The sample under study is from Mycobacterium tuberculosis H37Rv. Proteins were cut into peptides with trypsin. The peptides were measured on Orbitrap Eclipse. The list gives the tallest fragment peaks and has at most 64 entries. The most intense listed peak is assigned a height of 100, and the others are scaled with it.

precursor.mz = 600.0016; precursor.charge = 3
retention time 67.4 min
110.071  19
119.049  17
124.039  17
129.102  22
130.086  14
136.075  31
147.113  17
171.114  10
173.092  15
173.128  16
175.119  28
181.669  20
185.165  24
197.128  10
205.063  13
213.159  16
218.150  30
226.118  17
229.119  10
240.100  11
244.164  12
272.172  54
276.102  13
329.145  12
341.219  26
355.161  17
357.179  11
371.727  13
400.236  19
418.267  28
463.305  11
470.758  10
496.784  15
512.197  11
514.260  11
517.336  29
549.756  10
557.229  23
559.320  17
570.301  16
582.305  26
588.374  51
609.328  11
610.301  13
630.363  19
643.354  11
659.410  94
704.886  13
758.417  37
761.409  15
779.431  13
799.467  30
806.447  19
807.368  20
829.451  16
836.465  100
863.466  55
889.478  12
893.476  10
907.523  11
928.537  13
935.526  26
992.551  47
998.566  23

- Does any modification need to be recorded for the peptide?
  Yes. On the peptide: oxidation on M12.

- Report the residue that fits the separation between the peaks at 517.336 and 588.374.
  gap=71.038; residue=alanine (A); residue mass=71.037

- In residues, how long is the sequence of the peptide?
  Its length is 19 residues.

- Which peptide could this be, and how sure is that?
  VLIHSATGGVGM(+15.99)AAVSIAK - almost certain, 99%

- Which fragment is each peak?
  Imm-H = 110.07, y1-H2O = 129.10, y1-NH3 = 130.09, y1 = 147.11, AV internal = 171.11, AT internal = 173.09, a2 = 185.17, GM(+15.99) internal = 205.06, b2 = 213.16, y2 = 218.15, GM(+15.99)A internal = 276.10, y4 = 418.27, b4 = 463.31, b11 2+ = 496.78, y5 = 517.34, b12 2+ = 570.30, y6 = 588.37, y7 = 659.41, b8 = 779.43, y9-CH4SO = 799.47, y8 = 806.45, b9 = 836.47, y9 = 863.47, b10 = 935.53, b11 = 992.55